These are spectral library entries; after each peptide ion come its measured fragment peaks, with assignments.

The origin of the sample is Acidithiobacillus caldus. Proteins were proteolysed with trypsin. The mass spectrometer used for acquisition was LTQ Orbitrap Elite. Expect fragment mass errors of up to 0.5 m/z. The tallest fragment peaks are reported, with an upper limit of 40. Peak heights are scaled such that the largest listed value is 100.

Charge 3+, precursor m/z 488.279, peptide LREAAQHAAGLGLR
175.05 2 (y1)
209.03 3
230.09 2
238.07 2
239.08 2
249.05 2
253.07 2 (b2-NH3)
315.53 3
317.21 2
345.15 6 (y3)
389.67 45
390.18 16
397.71 24 (y8++)
403.67 93 (b7++)
404.18 29
425.22 24
439.20 94 (b8++)
439.69 35
472.34 23
474.73 34 (b9++)
475.19 19
481.25 16
515.29 44 (y5)
516.34 14 (y5 isotope)
529.30 13
552.24 87
586.36 100 (y6)
587.33 26 (y6 isotope)
588.27 10
602.78 11
617.79 9
657.39 62 (y7)
657.79 4
658.38 23
669.36 50 (b6)
670.37 15 (b6 isotope)
671.35 3
772.42 2
794.45 4 (y8)
795.49 2 (y8 isotope)
Confidence in the match: firm, 99%

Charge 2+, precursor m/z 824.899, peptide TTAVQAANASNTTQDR
373.18 13 (b4)
501.26 15 (b5 or y4-H2O)
515.22 11
519.30 29 (y4)
520.21 11 (y4 isotope)
554.32 21 (b6-H2O)
572.37 24 (b6)
620.33 48 (y5)
621.39 17 (y5 isotope)
625.36 20 (b7-H2O)
626.34 11
715.95 12
734.39 75 (y6)
735.38 24 (y6 isotope)
740.40 22 (b8-NH3)
741.39 14
806.95 36
807.45 80
807.90 81
808.35 34
810.56 29 (b9-H2O)
811.43 28
815.97 70 (prec-H2O++)
816.47 100
892.51 78 (y8)
893.50 35 (y8 isotope)
898.54 15 (b10-NH3)
916.54 11
1006.53 95 (y9)
1007.48 51 (y9 isotope)
1077.59 90 (y10)
1078.59 44 (y10 isotope)
1130.60 26 (b12)
1148.62 53 (y11)
1149.54 35 (y11 isotope)
1259.70 19 (y12-NH3)
1276.65 35 (y12)
1277.63 47
1278.65 11
1359.66 15 (b14)
Confidence in the match: firm, 99%